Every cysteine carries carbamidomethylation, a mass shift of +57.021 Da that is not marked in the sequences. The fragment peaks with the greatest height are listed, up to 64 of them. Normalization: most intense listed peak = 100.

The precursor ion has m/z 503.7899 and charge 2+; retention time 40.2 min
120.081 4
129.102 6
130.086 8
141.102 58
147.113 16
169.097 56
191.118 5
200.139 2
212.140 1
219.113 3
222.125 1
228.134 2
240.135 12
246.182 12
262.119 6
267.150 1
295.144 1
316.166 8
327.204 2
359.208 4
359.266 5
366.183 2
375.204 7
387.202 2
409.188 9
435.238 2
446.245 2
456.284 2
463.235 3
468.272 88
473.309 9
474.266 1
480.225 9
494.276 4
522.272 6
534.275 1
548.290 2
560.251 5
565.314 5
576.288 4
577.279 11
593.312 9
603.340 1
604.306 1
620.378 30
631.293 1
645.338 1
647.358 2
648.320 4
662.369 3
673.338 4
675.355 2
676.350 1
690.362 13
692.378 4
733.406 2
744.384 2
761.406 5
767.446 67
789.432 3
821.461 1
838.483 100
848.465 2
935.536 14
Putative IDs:
1. APAFFNIVK: secure
Chemical formula: C50H75N11O11; Precursor error: +0.5 ppm; Intensity explained: 91%; From protein: Pseudomonalisin (pcp4, A0A0D8FTV2); Organism: Ferrimicrobium acidiphilum; Residues whose order the peaks leave open: none
Peak identities: 838.48: y7; 468.27: y8^2+; 767.45: y6; 141.10: a2; 169.10: b2; 620.38: y5; 147.11: y1; 935.54: y8; 690.36: internal-PAFFNI; 240.14: b3; 246.18: y2; 577.28: internal-PAFFN; 409.19: internal-FFN; 473.31: y4; 480.23: internal-AFFN; 316.17: internal-PAF; 130.09: y1-17; 375.20: internal-FNI; 262.12: internal-FN; 522.27: internal-FFNI; 129.10: y1-18; 761.41: b7; 359.27: y3; 191.12: internal-AF-28; 120.08: immonium F; 648.32: b6; 359.21: a4; 219.11: internal-AF; 463.24: internal-PAFF; 387.20: b4; 228.13: internal-NI; 327.20: internal-NIV; 366.18: internal-AFF; 733.41: a7; 200.14: internal-NI-28; 456.28: y4-17; 295.14: internal-FF; 631.29: b6-17; 212.14: a3; 267.15: internal-FF-28; 222.13: b3-18; 821.46: y7-17; 534.28: b5

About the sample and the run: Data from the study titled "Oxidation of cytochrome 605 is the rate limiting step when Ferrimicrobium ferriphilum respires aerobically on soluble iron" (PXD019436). The sample comes from Ferrimicrobium acidiphilum DSM 19497. Sample details: strain: DSM 19497; material: cells. Proteins were subjected to digestion with trypsin. Tandem mass spectra were obtained on Orbitrap Fusion by means of HCD fragmentation.